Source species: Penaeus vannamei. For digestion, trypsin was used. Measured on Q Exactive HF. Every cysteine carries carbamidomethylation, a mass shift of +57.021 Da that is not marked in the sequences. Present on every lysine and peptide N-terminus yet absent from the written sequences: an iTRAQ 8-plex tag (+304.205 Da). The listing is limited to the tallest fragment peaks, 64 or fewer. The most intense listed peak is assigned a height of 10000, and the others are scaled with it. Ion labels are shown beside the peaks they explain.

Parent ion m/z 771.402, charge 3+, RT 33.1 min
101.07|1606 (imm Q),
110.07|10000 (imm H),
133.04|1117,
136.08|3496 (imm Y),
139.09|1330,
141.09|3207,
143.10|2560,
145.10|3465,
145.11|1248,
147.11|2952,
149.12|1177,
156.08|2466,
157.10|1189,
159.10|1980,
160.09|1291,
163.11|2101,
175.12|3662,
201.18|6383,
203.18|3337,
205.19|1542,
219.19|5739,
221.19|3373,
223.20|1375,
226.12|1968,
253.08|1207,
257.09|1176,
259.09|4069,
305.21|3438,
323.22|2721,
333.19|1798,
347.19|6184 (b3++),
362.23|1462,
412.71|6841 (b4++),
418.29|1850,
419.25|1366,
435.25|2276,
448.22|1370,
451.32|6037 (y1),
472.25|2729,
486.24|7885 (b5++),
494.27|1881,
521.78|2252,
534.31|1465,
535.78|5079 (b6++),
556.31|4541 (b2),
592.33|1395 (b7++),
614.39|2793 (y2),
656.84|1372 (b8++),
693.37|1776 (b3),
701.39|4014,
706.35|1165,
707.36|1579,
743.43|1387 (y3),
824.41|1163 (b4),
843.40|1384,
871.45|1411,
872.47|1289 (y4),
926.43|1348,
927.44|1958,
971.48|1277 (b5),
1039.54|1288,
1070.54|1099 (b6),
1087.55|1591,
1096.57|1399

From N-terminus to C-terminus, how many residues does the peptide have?
13 residues.

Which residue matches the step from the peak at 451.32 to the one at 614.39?
Observed 163.07, residue mass 163.06, matched to tyrosine (Y).

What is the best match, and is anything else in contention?
NHHMFVLEQEEYK
Confidence: 0.99

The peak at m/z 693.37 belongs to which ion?
Peak at m/z 693.37, assigned b3: the first 3 residues (NHH), charge 1+.

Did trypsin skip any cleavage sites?
No, none.